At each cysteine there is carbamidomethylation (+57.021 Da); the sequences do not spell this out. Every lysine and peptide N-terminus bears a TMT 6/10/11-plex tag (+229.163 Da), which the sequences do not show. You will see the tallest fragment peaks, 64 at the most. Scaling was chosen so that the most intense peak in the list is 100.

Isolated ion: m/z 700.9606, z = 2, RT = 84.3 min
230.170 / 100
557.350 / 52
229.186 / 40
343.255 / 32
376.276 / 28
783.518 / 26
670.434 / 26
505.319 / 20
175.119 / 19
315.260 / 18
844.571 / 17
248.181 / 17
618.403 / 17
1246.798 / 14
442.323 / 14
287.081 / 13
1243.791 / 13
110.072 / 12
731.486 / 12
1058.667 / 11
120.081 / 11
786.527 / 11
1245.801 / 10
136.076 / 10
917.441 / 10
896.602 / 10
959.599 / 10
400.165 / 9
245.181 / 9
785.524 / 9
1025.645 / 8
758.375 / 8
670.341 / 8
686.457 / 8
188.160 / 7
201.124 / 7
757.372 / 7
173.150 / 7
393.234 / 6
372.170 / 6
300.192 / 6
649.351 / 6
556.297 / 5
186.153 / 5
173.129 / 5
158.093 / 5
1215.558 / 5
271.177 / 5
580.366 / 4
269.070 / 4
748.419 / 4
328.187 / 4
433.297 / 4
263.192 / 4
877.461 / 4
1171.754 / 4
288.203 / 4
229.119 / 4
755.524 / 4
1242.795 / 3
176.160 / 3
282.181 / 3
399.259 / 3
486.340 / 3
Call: LVDLLIEK (very strong, 99%)
PTMs: only the fixed ones
Calculated mass: 1399.9056 Da
Precursor mass error: +0.7 ppm
Explained intensity: 53%
Cleavages seen: 7 of 7
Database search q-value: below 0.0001
Precursor neutral mass: 1399.907 Da
Ions assigned: whole tag = 230.170 | a1 = 315.260 | VDL internal = 328.187 | b1 = 343.255 | y1 = 376.276 | b2 = 442.323 | y2 = 505.319 | b3 = 557.350 | y3 = 618.403 | b4 = 670.434 | y4 = 731.486 | a5 = 755.524 | b5 = 783.518 | y5 = 844.571 | b6 = 896.602 | y6 = 959.599 | b7 = 1025.645 | y7 = 1058.667
Probable co-eluting peptide: YYNSLGDDGVVSIVVLR, charge 3, m/z 700.05; its peaks: y1 = 175.119 | y2 = 288.203 | y4 = 486.340 | b2 = 556.297 | b3 = 670.341 | y6 = 686.457 | b4 = 757.372 | y7 = 785.524

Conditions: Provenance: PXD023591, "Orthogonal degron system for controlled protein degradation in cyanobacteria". Species of origin: Synechococcus elongatus PCC 7942 = FACHB-805. The digest was prepared with trypsin.